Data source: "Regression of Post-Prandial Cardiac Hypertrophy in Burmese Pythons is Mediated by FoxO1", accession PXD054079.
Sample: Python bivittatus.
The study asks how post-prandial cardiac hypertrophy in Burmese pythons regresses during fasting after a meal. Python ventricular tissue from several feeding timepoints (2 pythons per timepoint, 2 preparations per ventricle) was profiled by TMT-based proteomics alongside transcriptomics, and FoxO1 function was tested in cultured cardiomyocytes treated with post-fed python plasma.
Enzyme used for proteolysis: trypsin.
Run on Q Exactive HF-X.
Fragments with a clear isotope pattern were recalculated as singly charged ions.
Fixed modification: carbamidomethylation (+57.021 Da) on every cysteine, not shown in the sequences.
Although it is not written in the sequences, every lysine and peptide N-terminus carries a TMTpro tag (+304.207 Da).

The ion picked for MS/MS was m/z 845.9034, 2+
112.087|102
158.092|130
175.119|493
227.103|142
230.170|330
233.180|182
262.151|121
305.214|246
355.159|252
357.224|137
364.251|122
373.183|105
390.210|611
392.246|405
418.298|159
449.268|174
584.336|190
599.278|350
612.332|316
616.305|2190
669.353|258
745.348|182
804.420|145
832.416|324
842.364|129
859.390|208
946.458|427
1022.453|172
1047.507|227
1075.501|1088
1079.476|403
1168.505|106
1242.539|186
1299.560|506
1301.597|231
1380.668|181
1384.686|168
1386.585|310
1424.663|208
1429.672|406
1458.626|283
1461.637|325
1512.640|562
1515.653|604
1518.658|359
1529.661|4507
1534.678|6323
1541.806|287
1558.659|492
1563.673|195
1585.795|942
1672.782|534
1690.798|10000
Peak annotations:
- y1 +R, 175.119
- y2 +S, 262.151
- y3 +Q, 390.210
- y5 +PE, 616.305
- y6 +E, 745.348
- y7 +N, 859.390
- y8 +Y, 1022.453
- y9 +G, 1079.476
- y10 +Y, 1242.539
- y11 +G, 1299.560
- b1 +S, 392.246
- b2 +G, 449.268
- b3 +Y, 612.332
- b4 +G, 669.353
- b5 +Y, 832.416
- b6 +N, 946.458
- b7 +E, 1075.501
- b9 +PE, 1301.597
- y1-17, 158.092
- y5-17, 599.278
- y7-17, 842.364
- a1, 364.251
- a3, 584.336
- a5, 804.420
- a7, 1047.507
- parent, 1690.798
- internal PEQ, 355.159
- immonium R-17, 112.087
- tag ion, 305.214
Possible sequences:
1. SGYGYNEPEQSR: very strong
Monoisotopic mass: 1689.7919 Da
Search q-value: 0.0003
Taxon: Python bivittatus
Neutral mass: 1689.792 Da
Residues the ladder does not order: P8-E9